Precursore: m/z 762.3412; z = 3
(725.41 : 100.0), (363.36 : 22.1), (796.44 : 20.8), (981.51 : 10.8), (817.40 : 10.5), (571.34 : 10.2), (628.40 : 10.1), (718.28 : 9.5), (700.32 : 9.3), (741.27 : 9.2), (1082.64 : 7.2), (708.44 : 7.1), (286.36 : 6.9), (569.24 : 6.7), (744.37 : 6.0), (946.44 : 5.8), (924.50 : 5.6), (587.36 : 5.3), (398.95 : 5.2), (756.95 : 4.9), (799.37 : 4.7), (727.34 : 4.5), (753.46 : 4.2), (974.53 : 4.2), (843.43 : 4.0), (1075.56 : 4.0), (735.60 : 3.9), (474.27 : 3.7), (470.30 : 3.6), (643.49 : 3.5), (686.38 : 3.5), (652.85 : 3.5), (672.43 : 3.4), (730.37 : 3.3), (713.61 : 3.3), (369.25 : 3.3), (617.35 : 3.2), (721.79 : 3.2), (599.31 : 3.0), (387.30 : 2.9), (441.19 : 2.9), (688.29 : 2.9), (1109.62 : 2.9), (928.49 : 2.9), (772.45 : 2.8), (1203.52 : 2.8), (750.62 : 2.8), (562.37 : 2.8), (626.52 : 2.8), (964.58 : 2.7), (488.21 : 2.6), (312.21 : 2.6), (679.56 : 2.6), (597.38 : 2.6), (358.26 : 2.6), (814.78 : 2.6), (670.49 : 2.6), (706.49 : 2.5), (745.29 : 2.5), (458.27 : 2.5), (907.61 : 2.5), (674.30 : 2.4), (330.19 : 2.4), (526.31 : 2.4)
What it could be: {"EAEEQMVEEQTGQAPGPGGQGR": "99%"}
Modified residues: none; Theoretical neutral mass: 2284.0026 Da; Precursor error: -0.4 ppm; Matched intensity: 66%; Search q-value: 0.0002
Ions assigned:
- 312.21: b3-H2O
- 330.19: b3
- 363.36: y8²⁺
- 441.19: b4-H2O
- 474.27: y5
- 569.24: b5-H2O
- 571.34: y6
- 587.36: b5
- 628.40: y7
- 652.85: b11²⁺
- 670.49: y14²⁺
- 700.32: b6-H2O
- 708.44: y8-NH3
- 718.28: b6
- 725.41: y8
- 796.44: y9
- 799.37: b7-H2O
- 817.40: b7
- 924.50: y10
- 946.44: b8
- 981.51: y11
- 1075.56: b9
- 1082.64: y12
- 1203.52: b10

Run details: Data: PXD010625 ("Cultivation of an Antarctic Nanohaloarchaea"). Conditions of this sample: run type: fraction series; organism: Candidatus Nanohaloarchaeum antarcticus with Halorubrum lacusprofundi (enrichment co-culture); material: cells (whole cell protein extract); extract: SDS-PAGE gel slice, in-gel trypsin digest; fraction: gel slice 52-95 kDa. The digest was prepared with trypsin. Mass spectrometer: Orbitrap Fusion Lumos. The fragment scans are low resolution (about ±0.5 m/z).